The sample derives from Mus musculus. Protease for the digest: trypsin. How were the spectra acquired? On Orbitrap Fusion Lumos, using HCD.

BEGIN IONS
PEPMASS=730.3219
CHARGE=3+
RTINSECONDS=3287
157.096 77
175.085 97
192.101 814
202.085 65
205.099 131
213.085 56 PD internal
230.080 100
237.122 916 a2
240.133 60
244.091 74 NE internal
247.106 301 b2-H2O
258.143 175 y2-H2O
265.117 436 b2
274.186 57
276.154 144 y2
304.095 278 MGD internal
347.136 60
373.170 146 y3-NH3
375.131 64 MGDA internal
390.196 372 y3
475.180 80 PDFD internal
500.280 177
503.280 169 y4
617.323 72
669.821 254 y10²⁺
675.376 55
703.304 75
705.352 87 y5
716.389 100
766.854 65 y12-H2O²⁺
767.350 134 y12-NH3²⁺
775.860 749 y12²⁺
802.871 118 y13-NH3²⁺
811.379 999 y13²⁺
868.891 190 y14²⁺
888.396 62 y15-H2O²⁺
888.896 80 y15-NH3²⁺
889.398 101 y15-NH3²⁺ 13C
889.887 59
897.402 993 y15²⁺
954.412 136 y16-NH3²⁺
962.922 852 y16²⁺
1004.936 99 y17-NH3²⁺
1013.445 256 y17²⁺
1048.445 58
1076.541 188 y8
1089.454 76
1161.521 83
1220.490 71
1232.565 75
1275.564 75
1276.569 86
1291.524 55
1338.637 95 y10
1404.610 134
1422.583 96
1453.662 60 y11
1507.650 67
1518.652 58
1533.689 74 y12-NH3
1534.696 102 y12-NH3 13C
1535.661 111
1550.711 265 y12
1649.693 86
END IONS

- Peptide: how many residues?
  The peptide is 18 residues long.

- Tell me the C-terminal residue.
  The residue is lysine (K).

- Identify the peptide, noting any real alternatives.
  {"YTMGDAPDFDRSQW[Oxidation]LNEK": 0.90}

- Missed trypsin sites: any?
  Cleavage did not occur after R11; the total is 1.

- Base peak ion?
  The ion at m/z 811.379 is y13²⁺, corresponding to the last 13 residues (APDFDRSQWLNEK), charge 2+.

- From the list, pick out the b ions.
  b2.

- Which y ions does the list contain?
  y2, y3, y4, y5, y8, y10, y11, y12, y13, y14, y15, y16 and y17.